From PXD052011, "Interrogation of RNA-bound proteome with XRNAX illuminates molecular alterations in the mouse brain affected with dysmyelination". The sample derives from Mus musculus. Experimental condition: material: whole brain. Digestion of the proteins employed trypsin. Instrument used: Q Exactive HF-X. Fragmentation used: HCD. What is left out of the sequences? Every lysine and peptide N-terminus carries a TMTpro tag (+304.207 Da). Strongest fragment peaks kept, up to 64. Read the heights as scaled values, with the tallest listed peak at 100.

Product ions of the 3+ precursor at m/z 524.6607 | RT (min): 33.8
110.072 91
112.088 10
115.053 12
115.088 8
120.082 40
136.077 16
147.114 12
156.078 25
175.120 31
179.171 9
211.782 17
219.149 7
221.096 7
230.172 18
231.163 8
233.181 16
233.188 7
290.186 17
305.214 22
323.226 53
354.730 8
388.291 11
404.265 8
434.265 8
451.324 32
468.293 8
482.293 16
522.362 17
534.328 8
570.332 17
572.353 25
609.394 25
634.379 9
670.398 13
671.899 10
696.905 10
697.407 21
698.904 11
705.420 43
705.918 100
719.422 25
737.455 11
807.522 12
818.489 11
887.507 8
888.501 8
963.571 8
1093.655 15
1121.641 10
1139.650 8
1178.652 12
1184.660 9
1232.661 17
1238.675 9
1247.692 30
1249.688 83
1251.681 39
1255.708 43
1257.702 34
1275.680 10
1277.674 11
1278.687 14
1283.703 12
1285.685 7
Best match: RQFVQSAK (secure, 99%)
Mods: only the fixed ones; Elemental formula: C58[13C]14H120N16[15N]4O18; Theoretical neutral mass: 1570.9441 Da; Error: +10.3 ppm; Intensity explained: 22%; Backbone bonds with an ion: 5 of 7; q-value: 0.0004; From protein: Talin-1 (Tln1, P26039); Position in protein: 1523-1530; Taxon: Mus musculus; Residues the ladder does not order: Q2-V4
Labelled peaks:
451.324 → y1
522.362 → y2
609.394 → y3
737.455 → y4
231.163 → b1 2+
963.571 → b5
482.293 → b5 2+
1121.641 → b7
572.353 → b2-NH3
719.422 → b3-NH3
818.489 → b4-NH3
1093.655 → a7
112.088 → R-NH3 immonium
120.082 → F immonium
305.214 → tag ion